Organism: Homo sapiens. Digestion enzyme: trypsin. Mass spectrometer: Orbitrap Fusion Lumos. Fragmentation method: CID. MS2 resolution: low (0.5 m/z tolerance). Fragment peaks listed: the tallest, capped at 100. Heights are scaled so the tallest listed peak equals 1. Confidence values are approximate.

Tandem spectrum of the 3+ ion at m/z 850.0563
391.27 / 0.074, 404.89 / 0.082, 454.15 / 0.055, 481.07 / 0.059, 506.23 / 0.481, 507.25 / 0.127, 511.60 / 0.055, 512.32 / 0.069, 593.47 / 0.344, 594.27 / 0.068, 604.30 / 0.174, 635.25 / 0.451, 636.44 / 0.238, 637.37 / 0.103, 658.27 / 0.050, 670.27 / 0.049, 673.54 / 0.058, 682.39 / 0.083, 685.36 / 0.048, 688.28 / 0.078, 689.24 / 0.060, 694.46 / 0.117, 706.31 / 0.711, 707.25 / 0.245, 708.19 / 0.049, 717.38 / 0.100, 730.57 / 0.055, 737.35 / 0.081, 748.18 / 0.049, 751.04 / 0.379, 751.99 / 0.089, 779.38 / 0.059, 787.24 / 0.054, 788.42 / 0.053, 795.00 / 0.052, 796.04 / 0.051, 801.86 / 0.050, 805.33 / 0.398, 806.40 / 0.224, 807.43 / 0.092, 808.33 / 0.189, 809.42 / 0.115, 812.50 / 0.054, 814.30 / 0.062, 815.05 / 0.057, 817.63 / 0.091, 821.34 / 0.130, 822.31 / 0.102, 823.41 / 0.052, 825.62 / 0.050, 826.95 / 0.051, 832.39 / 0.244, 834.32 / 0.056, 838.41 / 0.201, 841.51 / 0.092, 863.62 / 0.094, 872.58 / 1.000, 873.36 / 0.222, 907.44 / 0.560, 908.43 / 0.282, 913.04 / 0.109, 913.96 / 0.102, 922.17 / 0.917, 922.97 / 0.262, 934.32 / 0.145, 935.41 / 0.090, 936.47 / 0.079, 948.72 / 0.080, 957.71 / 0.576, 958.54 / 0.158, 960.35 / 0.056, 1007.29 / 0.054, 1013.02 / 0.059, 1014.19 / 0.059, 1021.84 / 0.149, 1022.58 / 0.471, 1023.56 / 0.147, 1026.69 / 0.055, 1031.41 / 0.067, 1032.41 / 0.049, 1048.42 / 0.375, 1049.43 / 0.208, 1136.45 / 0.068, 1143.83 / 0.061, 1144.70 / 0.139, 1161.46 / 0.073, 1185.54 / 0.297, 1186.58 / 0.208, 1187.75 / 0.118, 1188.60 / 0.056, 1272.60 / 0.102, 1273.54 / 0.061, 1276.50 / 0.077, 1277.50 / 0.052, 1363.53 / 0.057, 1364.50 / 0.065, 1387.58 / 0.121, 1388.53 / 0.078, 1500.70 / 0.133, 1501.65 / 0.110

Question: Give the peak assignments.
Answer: 872.58 [b13^2] | 922.17 [b14^2] | 706.31 [y6] | 957.71 [b15^2] | 907.44 [b6] | 506.23 [y4] | 635.25 [y5] | 805.33 [y7] | 751.04 [b11^2] | 1048.42 [y9] | 593.47 [b8^2] | 1185.54 [b8] | 908.43 [b6 M+1] | 707.25 [y6 M+1] | 636.44 [y5 M+1] | 806.40 [y7 M+1] | 1186.58 [b8 M+1] | 1049.43 [y9 M+1] | 808.33 [b5 or b12^2] | 604.30 [b3-H2O] | 1021.84 [b16^2] | 934.32 [y8] | 1500.70 [b11] | 821.34 [y14^2] | 507.25 [y4 M+1] | 1387.58 [b10] | 694.46 [b10^2] | 1501.65 [b11 M+1] | 913.04 [b14-H2O^2] | 1272.60 [b9] | 863.62 [b13-H2O^2] | 935.41 [y8 M+1] | 682.39 [y12^2] | 404.89 [b5^2] | 737.35 [b4] | 688.28 [y6-H2O] | 1388.53 [b10 M+1] | 1276.50 [y11] | 391.27 [y3] | 1161.46 [y10] | 1031.41 [y9-NH3] | 1273.54 [b9 M+1] | 1013.02 [b16-H2O^2] | 1363.53 [y12] | 787.24 [y7-H2O] | 1277.50 [y11 M+1] | 1032.41 [y9-NH3 M+1] | 685.36 [b10-H2O^2]

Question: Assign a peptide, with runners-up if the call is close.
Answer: (+304.21)-STEDAVDYSDINEVAEDESR (high)

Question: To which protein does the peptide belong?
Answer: Transcription initiation factor TFIID subunit 1 (TAF1, P21675), residues 103 to 122.

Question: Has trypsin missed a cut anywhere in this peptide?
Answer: None were missed.